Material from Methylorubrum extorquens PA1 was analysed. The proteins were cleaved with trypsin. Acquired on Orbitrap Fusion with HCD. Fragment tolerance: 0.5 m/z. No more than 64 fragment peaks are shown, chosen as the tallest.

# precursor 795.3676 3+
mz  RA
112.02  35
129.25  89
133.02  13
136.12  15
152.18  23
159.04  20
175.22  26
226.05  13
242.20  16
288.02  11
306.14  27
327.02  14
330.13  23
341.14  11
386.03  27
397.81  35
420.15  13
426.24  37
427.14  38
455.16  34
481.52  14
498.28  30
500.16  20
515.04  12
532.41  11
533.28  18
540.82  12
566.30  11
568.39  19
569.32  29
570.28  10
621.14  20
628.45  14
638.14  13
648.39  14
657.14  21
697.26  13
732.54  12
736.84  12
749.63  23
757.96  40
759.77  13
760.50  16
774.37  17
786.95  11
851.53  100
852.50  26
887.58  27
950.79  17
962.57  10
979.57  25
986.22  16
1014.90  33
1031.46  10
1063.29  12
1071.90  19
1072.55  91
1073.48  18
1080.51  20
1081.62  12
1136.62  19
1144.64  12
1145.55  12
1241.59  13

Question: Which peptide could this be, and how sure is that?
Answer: IKDGAC[+57.0215]EIWAC[+57.0215]TQGPQAAHDR [confident]

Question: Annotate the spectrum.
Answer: 159.04 = imm(W) | 175.22 = y1 | 242.20 = b2 | 397.81 = y7 2+ | 426.24 = y8 2+ | 427.14 = y3 | 498.28 = y4 | 500.16 = y13 3+ | 540.82 = y10 2+ | 569.32 = y5 | 570.28 = y5 isotope | 621.14 = y11 2+ | 749.63 = y13 2+ | 757.96 = y20 3+ | 774.37 = b7 | 786.95 = b14-H2O 2+ | 851.53 = y8 | 852.50 = y8 isotope | 887.58 = b8 | 950.79 = y16 2+ | 962.57 = y9-NH3 | 979.57 = y9 | 986.22 = y17 2+ | 1014.90 = y18 2+ | 1071.90 = y19 2+ | 1080.51 = y10 | 1081.62 = y10 isotope | 1144.64 = b10

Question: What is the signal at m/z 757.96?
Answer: m/z 757.96 is labelled y20 3+, which refers to the last 20 residues (KDGACEIWACTQGPQAAHDR), charge 3+.

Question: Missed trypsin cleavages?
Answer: Missed cleavage count: 1; located after K2.

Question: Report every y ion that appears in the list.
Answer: y1, y3, y4, y5, y7, y8, y9, y10, y11, y13, y16, y17, y18, y19 and y20.

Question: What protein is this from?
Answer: Xanthine dehydrogenase family protein molybdopterin-binding subunit (KEC54_26000, A0AAX3WDQ1), residues 391 to 411 (not unique: other genes encoding it, 2).